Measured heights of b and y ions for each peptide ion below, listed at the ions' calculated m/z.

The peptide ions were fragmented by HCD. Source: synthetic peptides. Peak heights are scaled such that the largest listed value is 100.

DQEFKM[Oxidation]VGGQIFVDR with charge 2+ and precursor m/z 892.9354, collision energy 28
```text
	moz = 175.119 relInt = 39 ann = y1
	moz = 244.093 relInt = 29 ann = b2
	moz = 290.146 relInt = 19 ann = y2
	moz = 373.135 relInt = 57 ann = b3
	moz = 389.214 relInt = 13 ann = y3
	moz = 520.204 relInt = 25 ann = b4
	moz = 536.283 relInt = 24 ann = y4
	moz = 633.337 relInt = 24 ann = y11^2+
	moz = 648.299 relInt = 6 ann = b5
	moz = 649.367 relInt = 12 ann = y5
	moz = 706.871 relInt = 45 ann = y12^2+
	moz = 771.393 relInt = 13 ann = y13^2+
	moz = 795.334 relInt = 11 ann = b6
	moz = 834.447 relInt = 22 ann = y7
	moz = 835.422 relInt = 41 ann = y14^2+
	moz = 891.468 relInt = 100 ann = y8
	moz = 894.403 relInt = 17 ann = b7
	moz = 990.537 relInt = 49 ann = y9
	moz = 1137.572 relInt = 51 ann = y10
	moz = 1265.667 relInt = 24 ann = y11
	moz = 1412.735 relInt = 8 ann = y12
	moz = 1495.725 relInt = 5 ann = b13
	moz = 1541.778 relInt = 6 ann = y13
	moz = 1610.752 relInt = 10 ann = b14
```

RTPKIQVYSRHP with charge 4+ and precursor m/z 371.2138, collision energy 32
```text
	moz = 116.071 relInt = 100 ann = y1
	moz = 137.082 relInt = 3 ann = y3^3+
	moz = 242.156 relInt = 20 ann = b4^2+
	moz = 253.130 relInt = 5 ann = y2
	moz = 258.156 relInt = 55 ann = b2
	moz = 298.698 relInt = 16 ann = b5^2+
	moz = 330.167 relInt = 5 ann = y5^2+
	moz = 355.209 relInt = 5 ann = b3
	moz = 362.727 relInt = 7 ann = b6^2+
	moz = 379.701 relInt = 4 ann = y6^2+
	moz = 409.231 relInt = 4 ann = y3
	moz = 410.575 relInt = 22 ann = b10^3+
	moz = 412.261 relInt = 4 ann = b7^2+
	moz = 443.730 relInt = 5 ann = y7^2+
	moz = 456.262 relInt = 5 ann = b11^3+
	moz = 483.304 relInt = 65 ann = b4
	moz = 496.263 relInt = 28 ann = y4
	moz = 537.309 relInt = 2 ann = b9^2+
	moz = 596.388 relInt = 6 ann = b5
	moz = 615.359 relInt = 26 ann = b10^2+
	moz = 659.326 relInt = 36 ann = y5
	moz = 758.394 relInt = 16 ann = y6
	moz = 886.453 relInt = 6 ann = y7
```

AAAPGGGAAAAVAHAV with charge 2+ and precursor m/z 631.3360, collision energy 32
```text
	moz = 143.081 relInt = 19 ann = b2
	moz = 189.123 relInt = 2 ann = y2
	moz = 214.119 relInt = 8 ann = b3
	moz = 326.182 relInt = 13 ann = y3
	moz = 397.219 relInt = 10 ann = y4
	moz = 425.214 relInt = 2 ann = b6
	moz = 482.236 relInt = 7 ann = b7
	moz = 496.288 relInt = 5 ann = y5
	moz = 524.780 relInt = 100 ann = y13^2+
	moz = 553.273 relInt = 8 ann = b8
	moz = 560.299 relInt = 12 ann = y14^2+
	moz = 567.325 relInt = 7 ann = y6
	moz = 624.310 relInt = 2 ann = b9
	moz = 638.362 relInt = 8 ann = y7
	moz = 709.399 relInt = 9 ann = y8
	moz = 780.436 relInt = 3 ann = y9
	moz = 837.458 relInt = 3 ann = y10
	moz = 894.479 relInt = 7 ann = y11
	moz = 951.501 relInt = 15 ann = y12
	moz = 1048.553 relInt = 11 ann = y13
```

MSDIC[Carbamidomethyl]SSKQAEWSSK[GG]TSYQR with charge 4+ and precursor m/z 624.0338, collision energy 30
```text
	moz = 175.119 relInt = 17 ann = y1
	moz = 219.080 relInt = 22 ann = b2
	moz = 303.178 relInt = 14 ann = y2
	moz = 327.664 relInt = 2 ann = y5^2+
	moz = 334.107 relInt = 19 ann = b3
	moz = 447.191 relInt = 6 ann = b4
	moz = 448.733 relInt = 14 ann = y6^2+
	moz = 466.241 relInt = 20 ann = y3
	moz = 492.249 relInt = 26 ann = y7^2+
	moz = 535.765 relInt = 18 ann = y8^2+
	moz = 553.273 relInt = 57 ann = y4
	moz = 554.742 relInt = 3 ann = b10^2+
	moz = 619.263 relInt = 4 ann = b11^2+
	moz = 628.805 relInt = 25 ann = y9^2+
	moz = 629.638 relInt = 2 ann = y15^3+
	moz = 654.321 relInt = 100 ann = y5
	moz = 682.981 relInt = 23 ann = y16^3+
	moz = 693.326 relInt = 4 ann = y10^2+
	moz = 712.303 relInt = 4 ann = b12^2+
	moz = 720.676 relInt = 13 ann = y17^3+
	moz = 728.844 relInt = 5 ann = y11^2+
	moz = 759.018 relInt = 21 ann = y18^3+
	moz = 788.029 relInt = 63 ann = y19^3+
	moz = 792.874 relInt = 5 ann = y12^2+
	moz = 856.921 relInt = 8 ann = y13^2+
	moz = 896.458 relInt = 21 ann = y6
	moz = 900.437 relInt = 10 ann = y14^2+
	moz = 943.953 relInt = 23 ann = y15^2+
	moz = 983.490 relInt = 32 ann = y7
	moz = 1023.969 relInt = 33 ann = y16^2+
	moz = 1070.522 relInt = 31 ann = y8
	moz = 1080.511 relInt = 3 ann = y17^2+
	moz = 1108.476 relInt = 5 ann = b10
	moz = 1237.519 relInt = 6 ann = b11
	moz = 1256.602 relInt = 9 ann = y9
	moz = 1456.682 relInt = 3 ann = y11
```

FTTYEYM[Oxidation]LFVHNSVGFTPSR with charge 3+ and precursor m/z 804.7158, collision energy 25
```text
	moz = 249.123 relInt = 4 ann = b2
	moz = 551.275 relInt = 2 ann = y10^2+
	moz = 664.341 relInt = 5 ann = y6
	moz = 674.344 relInt = 4 ann = y12^2+
	moz = 730.886 relInt = 2 ann = y13^2+
	moz = 804.404 relInt = 100 ann = y14^2+
	moz = 885.935 relInt = 10 ann = y15^2+
	moz = 950.457 relInt = 12 ann = y16^2+
	moz = 964.485 relInt = 2 ann = y9
	moz = 1031.988 relInt = 12 ann = y17^2+
	moz = 1082.512 relInt = 17 ann = y18^2+
	moz = 1101.544 relInt = 3 ann = y10
	moz = 1133.036 relInt = 3 ann = y19^2+
```

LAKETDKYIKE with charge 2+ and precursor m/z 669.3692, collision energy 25
```text
	moz = 148.060 relInt = 3 ann = y1
	moz = 185.128 relInt = 8 ann = b2
	moz = 276.155 relInt = 60 ann = y2
	moz = 313.223 relInt = 8 ann = b3
	moz = 389.239 relInt = 9 ann = y3
	moz = 442.266 relInt = 17 ann = b4
	moz = 475.253 relInt = 3 ann = b8^2+
	moz = 531.795 relInt = 9 ann = b9^2+
	moz = 543.314 relInt = 4 ann = b5
	moz = 552.303 relInt = 7 ann = y4
	moz = 577.309 relInt = 86 ann = y9^2+
	moz = 595.843 relInt = 100 ann = b10^2+
	moz = 612.827 relInt = 39 ann = y10^2+
	moz = 658.341 relInt = 17 ann = b6
	moz = 680.398 relInt = 17 ann = y5
	moz = 786.436 relInt = 6 ann = b7
	moz = 795.425 relInt = 5 ann = y6
	moz = 896.472 relInt = 15 ann = y7
	moz = 949.499 relInt = 11 ann = b8
	moz = 1025.515 relInt = 23 ann = y8
	moz = 1062.583 relInt = 39 ann = b9
	moz = 1153.610 relInt = 7 ann = y9
	moz = 1224.647 relInt = 1 ann = y10
```

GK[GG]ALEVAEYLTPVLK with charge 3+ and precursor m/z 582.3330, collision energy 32
```text
	moz = 147.113 relInt = 9 ann = y1
	moz = 228.663 relInt = 1 ann = y4^2+
	moz = 260.197 relInt = 22 ann = y2
	moz = 279.186 relInt = 1 ann = y5^2+
	moz = 300.167 relInt = 8 ann = b2
	moz = 307.169 relInt = 2 ann = b5^2+
	moz = 335.729 relInt = 1 ann = y6^2+
	moz = 356.703 relInt = 5 ann = b6^2+
	moz = 359.265 relInt = 4 ann = y3
	moz = 371.204 relInt = 11 ann = b3
	moz = 392.222 relInt = 4 ann = b7^2+
	moz = 417.260 relInt = 4 ann = y7^2+
	moz = 456.318 relInt = 100 ann = y4
	moz = 456.743 relInt = 2 ann = b8^2+
	moz = 484.288 relInt = 13 ann = b4
	moz = 557.366 relInt = 79 ann = y5
	moz = 613.330 relInt = 46 ann = b5
	moz = 670.450 relInt = 53 ann = y6
	moz = 712.399 relInt = 43 ann = b6
	moz = 783.436 relInt = 24 ann = b7
	moz = 833.513 relInt = 53 ann = y7
	moz = 912.479 relInt = 29 ann = b8
	moz = 962.556 relInt = 25 ann = y8
	moz = 1033.593 relInt = 9 ann = y9
	moz = 1075.542 relInt = 9 ann = b9
```

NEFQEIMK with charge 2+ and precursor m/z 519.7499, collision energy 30
```text
	moz = 147.113 relInt = 31 ann = y1
	moz = 244.093 relInt = 33 ann = b2
	moz = 278.153 relInt = 27 ann = y2
	moz = 391.161 relInt = 7 ann = b3
	moz = 391.237 relInt = 14 ann = y3
	moz = 398.207 relInt = 2 ann = y6^2+
	moz = 462.728 relInt = 2 ann = y7^2+
	moz = 648.339 relInt = 30 ann = y5
	moz = 795.407 relInt = 100 ann = y6
	moz = 924.450 relInt = 13 ann = y7
```